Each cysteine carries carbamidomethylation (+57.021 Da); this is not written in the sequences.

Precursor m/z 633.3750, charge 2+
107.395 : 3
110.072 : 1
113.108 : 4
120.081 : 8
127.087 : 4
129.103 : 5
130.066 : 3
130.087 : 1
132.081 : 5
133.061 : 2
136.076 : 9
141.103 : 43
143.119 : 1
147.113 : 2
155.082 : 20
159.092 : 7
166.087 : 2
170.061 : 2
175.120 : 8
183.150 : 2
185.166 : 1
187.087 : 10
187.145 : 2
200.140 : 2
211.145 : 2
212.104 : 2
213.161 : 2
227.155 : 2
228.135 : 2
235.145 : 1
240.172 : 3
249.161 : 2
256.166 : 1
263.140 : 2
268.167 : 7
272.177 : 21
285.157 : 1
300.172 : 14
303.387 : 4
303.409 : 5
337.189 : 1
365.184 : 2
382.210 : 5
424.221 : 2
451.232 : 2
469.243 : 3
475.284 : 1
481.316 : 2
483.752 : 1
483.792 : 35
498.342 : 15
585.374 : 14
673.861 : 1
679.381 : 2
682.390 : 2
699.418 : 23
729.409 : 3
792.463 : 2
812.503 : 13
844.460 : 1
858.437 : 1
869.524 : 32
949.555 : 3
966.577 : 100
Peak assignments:
| m/z | ion |
|---|---|
| 175.120 | y1 |
| 498.342 | y4 |
| 585.374 | y5 |
| 699.418 | y6 |
| 812.503 | y7 |
| 869.524 | y8 |
| 966.577 | y9 |
| 483.792 | y9++ |
| 300.172 | b2 |
| 481.316 | y4-NH3 |
| 682.390 | y6-NH3 |
| 949.555 | y9-NH3 |
| 475.284 | y9-NH3++ |
| 272.177 | a2 |
| 127.087 | internal PG-CO |
| 155.082 | internal PG |
| 183.150 | internal PL-CO |
| 200.140 | internal LN-CO |
| 211.145 | internal PL |
| 228.135 | internal LN |
| 268.167 | internal PGL |
| 285.157 | internal GLN |
| 382.210 | internal PGLN |
| 469.243 | internal PGLNS |
| 159.092 | Imm-W |
Call: IWPGLNSPLIR (confident, 99%)
Theoretical neutral mass: 1264.7292 Da | Matched intensity: 70% | Bonds covered: 7 of 10 | Source protein: Small ribosomal subunit protein uS5m (mRpS5, Q8SYP9) | Protein's organism: Drosophila melanogaster | Residues the ladder does not order: I1-W2, P8-I10

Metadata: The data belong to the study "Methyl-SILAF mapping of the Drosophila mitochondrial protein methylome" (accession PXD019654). Species: Drosophila melanogaster. Proteolysis: trypsin. Note that fragmentation was by HCD.